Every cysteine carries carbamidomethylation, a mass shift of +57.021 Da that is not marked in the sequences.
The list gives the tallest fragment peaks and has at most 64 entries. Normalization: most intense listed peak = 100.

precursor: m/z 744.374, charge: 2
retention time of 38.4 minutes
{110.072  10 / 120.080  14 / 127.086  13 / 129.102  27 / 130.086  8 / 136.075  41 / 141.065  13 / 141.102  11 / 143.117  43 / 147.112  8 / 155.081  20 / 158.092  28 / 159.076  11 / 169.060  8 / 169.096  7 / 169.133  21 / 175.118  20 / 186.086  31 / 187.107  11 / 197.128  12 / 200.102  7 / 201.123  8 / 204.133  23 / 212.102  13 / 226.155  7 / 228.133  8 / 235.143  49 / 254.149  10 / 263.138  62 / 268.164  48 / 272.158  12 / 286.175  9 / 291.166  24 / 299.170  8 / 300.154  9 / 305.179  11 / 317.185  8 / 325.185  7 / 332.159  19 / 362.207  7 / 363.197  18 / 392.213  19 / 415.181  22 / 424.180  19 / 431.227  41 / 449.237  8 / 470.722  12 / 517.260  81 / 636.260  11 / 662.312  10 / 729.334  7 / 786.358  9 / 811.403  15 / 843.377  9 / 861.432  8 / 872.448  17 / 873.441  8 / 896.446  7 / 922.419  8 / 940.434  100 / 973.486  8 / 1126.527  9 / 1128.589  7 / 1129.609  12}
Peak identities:
127.086	int PG-CO
129.102	y1-H2O
130.086	y1-NH3
136.075	imm Y
141.065	int TG-H2O
147.112	y1
155.081	int PG
159.076	int TG
169.133	int VP-CO
187.107	y2-NH3
197.128	int VP
204.133	y2
212.102	int PGG
235.143	a2
254.149	int VPG
263.138	b2
268.164	int VSV-H2O
286.175	int VSV
305.179	y3
362.207	b3
424.180	int PGGPD
431.227	b4-H2O
449.237	b4
470.722	y10++
517.260	y5
729.334	y7
786.358	y8
843.377	y9
922.419	y10-H2O
940.434	y10
1126.527	y12
Possible identities:
- VYVSVPGGPDPDTGK: confident, 99%
Calculated monoisotopic mass: 1486.7304 Da
Intensity explained: 61%
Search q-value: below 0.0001
Protein match: Cell surface protein (PTTT1_LOCUS20250, A0A8J9T4P2)
Organism: Phaeodactylum tricornutum
Measured neutral mass: 1486.733 Da
Order not shown by the fragments: V1-Y2, P9-D10, P11-D12

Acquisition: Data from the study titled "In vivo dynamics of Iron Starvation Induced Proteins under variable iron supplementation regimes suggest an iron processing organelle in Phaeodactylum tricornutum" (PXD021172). The sample material stems from Phaeodactylum tricornutum. Sample details: material: cells. Digestion: trypsin. Spectra were acquired on Q Exactive Plus.